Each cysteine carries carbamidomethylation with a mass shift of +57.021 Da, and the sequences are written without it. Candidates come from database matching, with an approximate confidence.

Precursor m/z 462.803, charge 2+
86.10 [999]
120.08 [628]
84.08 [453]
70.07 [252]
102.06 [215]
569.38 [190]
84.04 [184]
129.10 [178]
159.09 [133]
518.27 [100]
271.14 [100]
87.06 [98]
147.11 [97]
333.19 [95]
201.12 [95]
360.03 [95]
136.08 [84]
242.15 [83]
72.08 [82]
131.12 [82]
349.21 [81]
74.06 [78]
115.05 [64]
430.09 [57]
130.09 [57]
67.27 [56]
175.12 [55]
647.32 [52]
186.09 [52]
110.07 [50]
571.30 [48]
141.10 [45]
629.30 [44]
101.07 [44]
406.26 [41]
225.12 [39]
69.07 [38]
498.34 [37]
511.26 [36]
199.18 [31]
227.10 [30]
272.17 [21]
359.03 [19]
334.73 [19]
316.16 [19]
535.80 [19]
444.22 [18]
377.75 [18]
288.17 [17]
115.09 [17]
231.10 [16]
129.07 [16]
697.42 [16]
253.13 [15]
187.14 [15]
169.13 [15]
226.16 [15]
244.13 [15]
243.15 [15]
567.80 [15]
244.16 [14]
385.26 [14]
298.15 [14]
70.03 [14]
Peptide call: IK[+114.0429]ALLPR, 0.50 / LK[+114.0429]ALLPR, 0.50
Mass alone cannot separate the I and L versions.
Peak annotations (first sequence):
  70.07 P immonium
  86.10 L/I immonium
  175.12 y1
  272.17 y2
  385.26 y3
  406.26 y6^2
  498.34 y4
  569.38 y5

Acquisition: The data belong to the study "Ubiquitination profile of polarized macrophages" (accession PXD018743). Species of origin: Mus musculus. Sample details: material: macrophages; treatment: interleukin-4; extract: K-ε-GG ubiquitin remnant peptide enrichment. Digest: trypsin. Spectra were recorded on Q Exactive using HCD fragmentation.